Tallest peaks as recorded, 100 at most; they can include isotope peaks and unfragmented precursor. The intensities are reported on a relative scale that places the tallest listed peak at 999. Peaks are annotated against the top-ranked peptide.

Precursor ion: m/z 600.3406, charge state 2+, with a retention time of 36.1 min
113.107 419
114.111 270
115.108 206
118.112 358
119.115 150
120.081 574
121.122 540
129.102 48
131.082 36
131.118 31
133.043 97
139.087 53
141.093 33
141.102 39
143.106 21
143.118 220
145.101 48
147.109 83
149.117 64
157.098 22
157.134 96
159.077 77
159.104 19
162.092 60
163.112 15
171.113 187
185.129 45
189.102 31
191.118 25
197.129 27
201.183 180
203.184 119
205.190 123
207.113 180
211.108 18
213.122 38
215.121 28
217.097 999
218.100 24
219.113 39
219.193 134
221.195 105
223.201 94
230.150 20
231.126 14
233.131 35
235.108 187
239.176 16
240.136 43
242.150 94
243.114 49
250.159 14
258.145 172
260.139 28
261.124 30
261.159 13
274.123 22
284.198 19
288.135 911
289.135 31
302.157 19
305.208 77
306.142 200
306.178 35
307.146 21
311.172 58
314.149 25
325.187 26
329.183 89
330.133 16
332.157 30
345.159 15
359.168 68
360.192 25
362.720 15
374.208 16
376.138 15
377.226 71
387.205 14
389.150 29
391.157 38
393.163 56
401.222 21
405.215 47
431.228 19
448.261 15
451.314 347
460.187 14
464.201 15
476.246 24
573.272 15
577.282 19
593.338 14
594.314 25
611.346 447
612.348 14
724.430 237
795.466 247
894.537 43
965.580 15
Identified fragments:
451.314,y1
611.346,y2
724.430,y3
795.466,y4
894.537,y5
965.580,y6
235.108,b2
306.142,b3
405.215,b4
476.246,b5
593.338,y2-H2O
594.314,y2-NH3
217.097,b2-H2O
288.135,b3-H2O
387.205,b4-H2O
207.113,a2
131.082,int SA-CO
143.118,int AV-CO
157.134,int AL-CO
159.077,int SA
171.113,int AV
185.129,int AL
242.150,int AVA
258.145,int SAV
274.123,int LC[+57.0215]
284.198,int VAL
329.183,int SAVA
345.159,int ALC[+57.0215]
133.043,immonium C(cam)
113.107,tag reporter
114.111,tag reporter
115.108,tag reporter
118.112,tag reporter
119.115,tag reporter
121.122,tag reporter
218.100,b2-H2O isotope
289.135,b3-H2O isotope
307.146,b3 isotope
612.348,y2 isotope
Suggested sequence: FSAVALC[+57.0215]K[+304.2054]
Assignment confidence: 99%
Theoretical neutral mass: 1198.6687 Da; Share of listed intensity explained: 70%; Backbone bonds with an ion: 6 of 7; Taxon: Capra hircus; Residues whose order the peaks leave open: F1-S2

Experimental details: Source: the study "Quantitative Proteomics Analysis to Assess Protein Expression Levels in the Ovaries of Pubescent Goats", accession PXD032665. Species sampled: Capra hircus. Experimental condition: strain: Anhui white goat; material: ovary; itraq mix: prepubertal and pubertal ovaries. Protein digestion was performed with trypsin. Instrument | Q Exactive HF.